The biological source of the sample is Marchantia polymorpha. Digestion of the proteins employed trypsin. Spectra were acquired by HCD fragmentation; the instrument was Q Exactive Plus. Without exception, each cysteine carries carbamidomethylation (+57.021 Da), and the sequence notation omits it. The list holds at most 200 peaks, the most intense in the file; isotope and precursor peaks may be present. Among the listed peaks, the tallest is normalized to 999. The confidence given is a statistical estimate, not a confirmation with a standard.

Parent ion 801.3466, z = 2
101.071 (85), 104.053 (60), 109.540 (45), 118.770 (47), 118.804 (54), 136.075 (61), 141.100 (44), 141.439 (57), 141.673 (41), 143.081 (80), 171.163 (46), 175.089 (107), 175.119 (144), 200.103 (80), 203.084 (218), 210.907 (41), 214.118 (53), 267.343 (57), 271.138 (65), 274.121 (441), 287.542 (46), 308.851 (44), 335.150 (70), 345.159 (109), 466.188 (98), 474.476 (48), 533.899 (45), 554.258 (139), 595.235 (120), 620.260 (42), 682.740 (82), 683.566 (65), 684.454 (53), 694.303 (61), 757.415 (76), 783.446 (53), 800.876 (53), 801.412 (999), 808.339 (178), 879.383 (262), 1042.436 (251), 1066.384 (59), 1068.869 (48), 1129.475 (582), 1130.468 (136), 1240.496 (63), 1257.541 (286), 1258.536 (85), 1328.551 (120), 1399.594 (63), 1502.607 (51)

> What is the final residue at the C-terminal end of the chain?
It is arginine (R).

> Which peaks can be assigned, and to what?
ion	m/z
y9+	1129.475
b3+	274.121
y10+	1257.541
y7+	879.383
y8+	1042.436
b2+	203.084
y6+	808.339
y1+	175.119
y4+	595.235
y11+	1328.551
b4+	345.159
a2+	175.089
y3+	466.188
y10+ M+1	1258.536
imm. Q	101.071
int. AA	143.081
int. AQ	200.103
y2+	335.150
int. AAQ	271.138
y10-NH3+	1240.496
y12+	1399.594
y5+	694.303
imm. Y	136.075
imm. M	104.053
int. NV	214.118
y10-H2O++	620.260

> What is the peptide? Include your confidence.
1. MAAAQSYANVEMCR (99%)

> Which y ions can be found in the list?
y1, y2, y3, y4, y5, y6, y7, y8, y9, y10, y11 and y12.

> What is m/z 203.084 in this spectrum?
m/z 203.084 = b2+; the first 2 residues (MA), charge 1+.

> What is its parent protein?
Methylthioribose-1-phosphate isomerase (AXG93_1913s1270, A0A176WKY4), residues 564 to 577; number of other genes with the same peptide: 1.